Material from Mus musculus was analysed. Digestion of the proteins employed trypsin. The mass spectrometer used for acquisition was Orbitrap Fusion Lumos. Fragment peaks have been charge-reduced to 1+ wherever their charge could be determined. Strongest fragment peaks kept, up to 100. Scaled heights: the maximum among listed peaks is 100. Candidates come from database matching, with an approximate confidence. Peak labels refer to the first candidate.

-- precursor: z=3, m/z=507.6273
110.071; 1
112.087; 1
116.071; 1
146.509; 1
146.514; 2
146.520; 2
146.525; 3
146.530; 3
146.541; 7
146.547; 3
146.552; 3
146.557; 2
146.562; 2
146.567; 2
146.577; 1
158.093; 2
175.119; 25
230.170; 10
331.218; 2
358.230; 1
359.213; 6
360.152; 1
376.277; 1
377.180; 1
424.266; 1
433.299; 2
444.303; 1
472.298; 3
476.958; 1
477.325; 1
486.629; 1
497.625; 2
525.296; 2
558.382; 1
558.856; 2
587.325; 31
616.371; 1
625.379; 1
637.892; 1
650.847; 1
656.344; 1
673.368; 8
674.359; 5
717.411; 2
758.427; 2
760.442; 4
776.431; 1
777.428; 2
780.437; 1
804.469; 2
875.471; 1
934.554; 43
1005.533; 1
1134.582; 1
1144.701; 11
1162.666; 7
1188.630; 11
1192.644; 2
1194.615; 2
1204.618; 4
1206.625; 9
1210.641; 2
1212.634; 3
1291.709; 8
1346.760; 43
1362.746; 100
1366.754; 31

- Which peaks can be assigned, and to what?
  - 175.119: y1
- 377.180: y3
- 424.266: y5++
- 934.554: y6
- 525.296: y7++
- 1162.666: y8
- 359.213: b1
- 472.298: b2
- 587.325: b3
- 674.359: b4
- 1144.701: b6
- 616.371: b7++
- 1346.760: b8
- 158.093: y1-NH3
- 360.152: y3-NH3
- 717.411: y4-NH3
- 656.344: b4-H2O
- 331.218: a1
- 444.303: a2
- 558.382: internal-SLK(tmt)
- 112.087: R-NH3 immonium
- 230.170: whole tag

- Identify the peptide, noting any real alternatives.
  (tmt)-ELDSLK(tmt)SDR 99%

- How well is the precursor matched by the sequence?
  Expected m/z 507.6277; deviation -0.7 ppm.